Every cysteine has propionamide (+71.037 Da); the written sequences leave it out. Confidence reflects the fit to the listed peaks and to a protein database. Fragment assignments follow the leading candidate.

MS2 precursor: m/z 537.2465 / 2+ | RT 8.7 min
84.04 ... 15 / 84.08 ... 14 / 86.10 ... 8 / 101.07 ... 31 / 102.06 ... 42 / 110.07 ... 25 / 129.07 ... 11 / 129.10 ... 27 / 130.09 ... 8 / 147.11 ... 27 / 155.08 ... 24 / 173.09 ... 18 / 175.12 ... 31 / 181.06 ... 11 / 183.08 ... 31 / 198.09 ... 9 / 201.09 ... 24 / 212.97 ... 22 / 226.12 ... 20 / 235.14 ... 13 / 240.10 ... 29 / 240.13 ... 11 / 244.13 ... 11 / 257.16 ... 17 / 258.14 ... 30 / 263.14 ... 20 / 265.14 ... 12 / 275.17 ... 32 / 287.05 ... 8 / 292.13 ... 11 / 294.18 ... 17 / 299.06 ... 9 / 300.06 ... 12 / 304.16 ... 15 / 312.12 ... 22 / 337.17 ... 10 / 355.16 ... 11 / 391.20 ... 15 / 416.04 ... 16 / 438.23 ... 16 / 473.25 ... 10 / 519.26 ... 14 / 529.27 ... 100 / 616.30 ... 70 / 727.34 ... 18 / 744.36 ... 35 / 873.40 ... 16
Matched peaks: 175.12: y1, 304.16: y2, 529.27: y4, 265.14: y4++, 616.30: y5, 744.36: y6, 873.40: y7, 201.09: b2, 727.34: y6-NH3, 183.08: b2-H2O, 312.12: b3-H2O, 102.06: a1, 173.09: a2, 226.12: internal-PQ, 355.16: internal-PQE, 84.04: Imm-E-H2O, 101.07: Imm-Q
Matches: {"EAEQSPQER": "99%"}
Elemental formula: C42H68N14O19 | Theoretical neutral mass: 1072.4785 Da | Bonds covered: 6 of 8 | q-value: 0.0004 | Order not shown by the fragments: E1-A2, P6-Q7

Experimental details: Sample: Bos taurus. The sample: strain: German Holstein; material: kidney cortex and medulla; medium: total mixed ration, 15% crude protein. Digested with trypsin. Instrument used: Q Exactive HF.